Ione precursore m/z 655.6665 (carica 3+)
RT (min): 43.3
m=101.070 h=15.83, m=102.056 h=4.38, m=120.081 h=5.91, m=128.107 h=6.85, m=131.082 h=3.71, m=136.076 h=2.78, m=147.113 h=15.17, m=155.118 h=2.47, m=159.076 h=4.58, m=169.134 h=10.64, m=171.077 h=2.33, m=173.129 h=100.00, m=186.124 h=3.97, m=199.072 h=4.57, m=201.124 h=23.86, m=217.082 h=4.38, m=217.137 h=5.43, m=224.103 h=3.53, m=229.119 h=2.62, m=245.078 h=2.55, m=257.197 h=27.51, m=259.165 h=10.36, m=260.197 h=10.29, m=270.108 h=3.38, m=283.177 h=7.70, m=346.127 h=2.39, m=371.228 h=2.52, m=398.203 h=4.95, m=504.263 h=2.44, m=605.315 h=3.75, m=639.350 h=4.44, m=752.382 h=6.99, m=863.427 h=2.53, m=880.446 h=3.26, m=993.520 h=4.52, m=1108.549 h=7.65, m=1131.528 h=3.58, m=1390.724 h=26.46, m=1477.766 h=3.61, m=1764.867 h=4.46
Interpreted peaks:
147.11	y1 +K
260.20	y2 +I
504.26	y4 +DE
605.32	y5 +T
752.38	y6 +F
880.45	y7 +Q
993.52	y8 +I
1108.55	y9 +D
1390.72	y12 +PGK
1477.77	y13 +S
1764.87	y16 +ESA
201.12	b2 +TV
371.23	y3-H2O
173.13	a2
131.08	int(SA-CO)
159.08	int(SA)
186.12	int(GK)
199.07	int(ES-H2O)
217.08	int(ES)
229.12	int(VE)
245.08	int(DE)
283.18	int(PGK)
346.13	int(TDE)
398.20	int(PGKD)
639.35	int(PGKDIQ)
101.07	Imm-Q
102.06	Imm-E
120.08	Imm-F
Peptide: TVESASPGKDIQFTDEIK
Assignment confidence: 99%
Next best: n/a
Modified residues: none; Intensity explained: 78%; Cleavages seen: 11 of 17

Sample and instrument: Conditions of this sample: material: cell pellet. Digestion was done with trypsin. Recorded on Q Exactive.